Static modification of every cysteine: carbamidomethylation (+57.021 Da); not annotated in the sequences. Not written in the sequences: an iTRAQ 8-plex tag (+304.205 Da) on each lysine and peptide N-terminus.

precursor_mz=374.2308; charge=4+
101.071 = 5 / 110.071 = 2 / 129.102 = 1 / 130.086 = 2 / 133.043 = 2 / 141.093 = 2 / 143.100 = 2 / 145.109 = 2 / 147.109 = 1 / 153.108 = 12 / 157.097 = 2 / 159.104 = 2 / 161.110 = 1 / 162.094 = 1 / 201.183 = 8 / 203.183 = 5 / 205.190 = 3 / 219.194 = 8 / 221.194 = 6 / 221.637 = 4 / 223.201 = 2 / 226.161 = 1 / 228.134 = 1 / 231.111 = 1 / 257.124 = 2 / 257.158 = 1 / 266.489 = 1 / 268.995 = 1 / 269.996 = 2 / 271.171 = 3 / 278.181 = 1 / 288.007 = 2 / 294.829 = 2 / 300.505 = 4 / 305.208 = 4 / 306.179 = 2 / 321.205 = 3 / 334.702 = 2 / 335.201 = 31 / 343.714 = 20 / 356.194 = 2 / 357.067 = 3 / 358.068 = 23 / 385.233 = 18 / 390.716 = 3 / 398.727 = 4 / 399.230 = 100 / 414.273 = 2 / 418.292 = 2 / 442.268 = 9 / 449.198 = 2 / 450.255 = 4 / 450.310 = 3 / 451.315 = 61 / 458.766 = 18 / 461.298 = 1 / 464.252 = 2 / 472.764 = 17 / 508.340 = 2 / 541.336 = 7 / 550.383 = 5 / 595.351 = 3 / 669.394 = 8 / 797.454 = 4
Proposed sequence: HVQQFVK
Estimated probability: 0.99
Monoisotopic mass: 1492.8976 Da
Mass error: -2.3 ppm
Intensity explained: 59%
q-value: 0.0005
Observed mass: 1492.894 Da
Residues the ladder does not order: none
Fragment assignments: Q immonium at 101.071, H immonium at 110.071, b(1)++ at 221.637, y(1)++ at 226.161, internal VQ at 228.134, internal QQ at 257.124, b(2)++ at 271.171, whole tag at 305.208, b(3)++ at 335.201, b(4)-NH3++ at 390.716, b(4)++ at 399.230, a(1) at 414.273, b(1) at 442.268, y(1) at 451.315, b(5)-NH3++ at 464.252, b(5)++ at 472.764, b(2) at 541.336, y(2) at 550.383, b(3) at 669.394, b(4) at 797.454

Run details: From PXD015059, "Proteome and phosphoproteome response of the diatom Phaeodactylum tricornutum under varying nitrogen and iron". Organism: Phaeodactylum tricornutum. Sample conditions: material: cells. Peptides were generated by digestion with trypsin. Mass spectrometer: LTQ Orbitrap Velos.